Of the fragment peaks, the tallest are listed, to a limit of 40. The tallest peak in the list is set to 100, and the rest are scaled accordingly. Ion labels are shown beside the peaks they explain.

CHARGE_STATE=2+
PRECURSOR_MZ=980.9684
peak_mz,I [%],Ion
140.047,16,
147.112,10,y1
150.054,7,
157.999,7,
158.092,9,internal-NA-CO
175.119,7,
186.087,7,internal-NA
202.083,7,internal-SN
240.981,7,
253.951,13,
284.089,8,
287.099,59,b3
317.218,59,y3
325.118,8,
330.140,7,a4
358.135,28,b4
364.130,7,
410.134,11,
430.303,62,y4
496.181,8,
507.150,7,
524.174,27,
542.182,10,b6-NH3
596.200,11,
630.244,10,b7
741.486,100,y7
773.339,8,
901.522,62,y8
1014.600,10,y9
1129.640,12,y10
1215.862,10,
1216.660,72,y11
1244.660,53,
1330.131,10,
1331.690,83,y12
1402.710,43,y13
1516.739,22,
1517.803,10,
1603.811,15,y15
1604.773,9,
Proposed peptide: DGNASNADSDLC[+57.0215]PTILGIK
Chance of being right: 0.99
Elemental formula: C80H133N23O32S
Precursor error: +0.8 ppm
Explained intensity: 71%
Cleavages seen: 12 of 18
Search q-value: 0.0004
Protein: Delta-aminolevulinic acid dehydratase (NEMVEDRAFT_v1g171543, A7SKC3)
Position in protein: 90-108
Species: Nematostella vectensis
Precursor neutral mass: 1959.922 Da
Order taken from the database: D1-N3, S5-N6, P13-I15, G17-I18

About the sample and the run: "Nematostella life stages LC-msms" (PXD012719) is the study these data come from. The sample comes from Nematostella vectensis. The sample was digested using trypsin. Mass spectrometer: Q Exactive. Note that fragments of known charge are reported as if singly charged.